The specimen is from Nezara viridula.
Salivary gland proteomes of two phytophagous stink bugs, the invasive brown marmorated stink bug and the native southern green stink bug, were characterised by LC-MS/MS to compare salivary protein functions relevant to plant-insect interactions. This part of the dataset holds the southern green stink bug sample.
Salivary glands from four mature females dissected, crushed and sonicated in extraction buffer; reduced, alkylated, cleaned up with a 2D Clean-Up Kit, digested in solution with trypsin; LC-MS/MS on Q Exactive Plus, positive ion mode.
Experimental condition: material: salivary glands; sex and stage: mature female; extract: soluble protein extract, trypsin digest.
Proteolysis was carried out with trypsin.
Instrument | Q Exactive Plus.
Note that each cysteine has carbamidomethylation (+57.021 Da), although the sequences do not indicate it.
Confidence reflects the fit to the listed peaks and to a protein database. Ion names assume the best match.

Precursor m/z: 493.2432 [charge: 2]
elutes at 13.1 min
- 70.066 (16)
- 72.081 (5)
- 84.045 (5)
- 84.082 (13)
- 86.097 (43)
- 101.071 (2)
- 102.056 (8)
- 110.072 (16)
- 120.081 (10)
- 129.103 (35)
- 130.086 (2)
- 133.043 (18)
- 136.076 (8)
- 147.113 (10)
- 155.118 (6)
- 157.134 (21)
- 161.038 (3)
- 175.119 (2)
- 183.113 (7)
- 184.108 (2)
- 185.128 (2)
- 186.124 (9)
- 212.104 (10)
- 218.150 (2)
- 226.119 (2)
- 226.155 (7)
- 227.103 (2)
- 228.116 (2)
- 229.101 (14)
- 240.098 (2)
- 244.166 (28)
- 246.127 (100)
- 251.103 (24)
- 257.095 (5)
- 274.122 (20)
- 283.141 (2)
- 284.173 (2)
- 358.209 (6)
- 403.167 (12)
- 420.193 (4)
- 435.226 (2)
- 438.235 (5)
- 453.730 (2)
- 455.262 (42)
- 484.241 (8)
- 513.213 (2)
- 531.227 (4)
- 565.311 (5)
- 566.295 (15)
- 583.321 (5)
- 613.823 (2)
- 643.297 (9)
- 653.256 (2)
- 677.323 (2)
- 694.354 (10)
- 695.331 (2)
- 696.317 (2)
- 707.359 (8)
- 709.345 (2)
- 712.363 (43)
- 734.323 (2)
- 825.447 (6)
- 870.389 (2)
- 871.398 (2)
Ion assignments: y1 +K = 147.113; y2 +P = 244.166; y3 +N = 358.209; y4 +P = 455.262; y5 +Q = 583.321; y6 +E = 712.363; y7 +L = 825.447; b2 +CL = 274.122; b3 +E = 403.167; b4 +Q = 531.227; y1-H2O = 129.103; y1-NH3 = 130.086; y2-H2O = 226.155; y4-NH3 = 438.235; y5-NH3 = 566.295; y6-H2O = 694.354; y6-NH3 = 695.331; b4-H2O = 513.213; a1 = 133.043; a2 = 246.127; prec-H2O^2 = 484.241; PN-CO internal = 184.108; PN internal = 212.104; QP internal = 226.119; immonium P = 70.066; immonium E-H2O = 84.045; immonium K-NH3 = 84.082; immonium L/I = 86.097; immonium Q = 101.071; immonium E = 102.056
Best hit: CLEQPNPK
Conf.: firm, 99%
Formula: C41H68N12O14S
Precursor mass error: +2.0 ppm
Bond coverage: 7 of 7
Precursor neutral mass: 984.472 Da